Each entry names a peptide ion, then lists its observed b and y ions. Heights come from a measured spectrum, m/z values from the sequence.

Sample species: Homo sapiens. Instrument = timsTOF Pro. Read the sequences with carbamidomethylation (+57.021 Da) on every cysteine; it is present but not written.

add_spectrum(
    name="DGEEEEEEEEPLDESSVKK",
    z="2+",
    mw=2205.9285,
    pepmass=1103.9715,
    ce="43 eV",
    data=[(275.208, 174, "y2"), (302.098, 951, "b3"), (431.141, 999, "b4"), (461.308, 174, "y4"), (548.340, 840, "y5"), (560.183, 729, "b5"), (677.383, 634, "y6"), (689.226, 349, "b6"), (792.410, 936, "y7"), (818.269, 174, "b7"), (947.311, 174, "b8"), (1002.547, 856, "y9"), (1076.354, 571, "b9"), (1131.589, 428, "y10"), (1205.396, 698, "b10"), (1260.632, 190, "y11"), (1389.674, 190, "y12")]
)

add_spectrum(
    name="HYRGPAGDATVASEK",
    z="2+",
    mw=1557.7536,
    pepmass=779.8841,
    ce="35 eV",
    data=[(301.130, 999, "b2"), (363.187, 179, "y3"), (434.225, 373, "y4"), (457.231, 164, "b3"), (533.293, 552, "y5"), (634.341, 671, "y6"), (705.378, 343, "y7"), (854.390, 328, "b8"), (877.426, 343, "y9"), (925.427, 939, "b9"), (1026.475, 343, "b10"), (1102.537, 507, "y12")]
)

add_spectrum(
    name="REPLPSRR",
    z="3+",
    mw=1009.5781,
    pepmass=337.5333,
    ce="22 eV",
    data=[(258.156, 639, "y4++"), (286.151, 475, "b2"), (297.174, 61, "b5++"), (314.698, 445, "y5++"), (331.220, 238, "y2"), (363.224, 311, "y6++"), (383.204, 999, "b3"), (418.252, 512, "y3"), (418.741, 61, "b7++"), (427.746, 445, "y7++"), (496.288, 311, "b4"), (515.305, 835, "y4"), (628.389, 384, "y5"), (680.373, 79, "b6"), (725.442, 317, "y6")]
)